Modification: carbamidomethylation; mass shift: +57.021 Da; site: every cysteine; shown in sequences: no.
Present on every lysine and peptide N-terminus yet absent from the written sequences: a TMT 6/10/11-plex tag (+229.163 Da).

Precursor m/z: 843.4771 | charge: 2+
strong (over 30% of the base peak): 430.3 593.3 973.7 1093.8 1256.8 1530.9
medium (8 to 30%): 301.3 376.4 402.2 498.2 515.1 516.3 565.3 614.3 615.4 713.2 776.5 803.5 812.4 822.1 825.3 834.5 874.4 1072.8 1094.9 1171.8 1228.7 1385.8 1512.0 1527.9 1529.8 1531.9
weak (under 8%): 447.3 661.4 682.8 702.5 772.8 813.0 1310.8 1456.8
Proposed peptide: AEYPLAVVVGPGER, 99%
Formula: C74[13C]4H125N18[15N]O22 | Calculated monoisotopic mass: 1684.9351 Da | Mass error: +2.7 ppm | Intensity explained: 74% | Bond coverage: 10 of 13 | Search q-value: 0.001 | Observed mass: 1684.940 Da | Order not fixed by the main ion series: P4-L5, P11-E13
Peak annotations: 301.3 [b1], 402.2 [a2], 430.3 [b2], 498.2 [y5-17], 515.1 [y5], 565.3 [a3], 593.3 [b3], 614.3 [y6], 713.2 [y7], 803.5 [b5], 812.4 [y8], 834.5 [precursor-18^2], 874.4 [b6], 973.7 [b7], 1072.8 [b8], 1093.8 [y11], 1094.9 [y11 isotope], 1171.8 [b9], 1228.7 [b10], 1256.8 [y12], 1385.8 [y13], 1512.0 [b13]

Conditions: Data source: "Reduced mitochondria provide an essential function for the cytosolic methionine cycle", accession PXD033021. The sample analysed here came from Paratrimastix pyriformis. Experimental condition: material: cells; tmt channels: differential centrifugation subcellular fractions (LOPIT). Enzyme used for proteolysis: trypsin. Spectra from Orbitrap Fusion, fragmentation method CID. The fragment scans are low resolution (about ±0.5 m/z).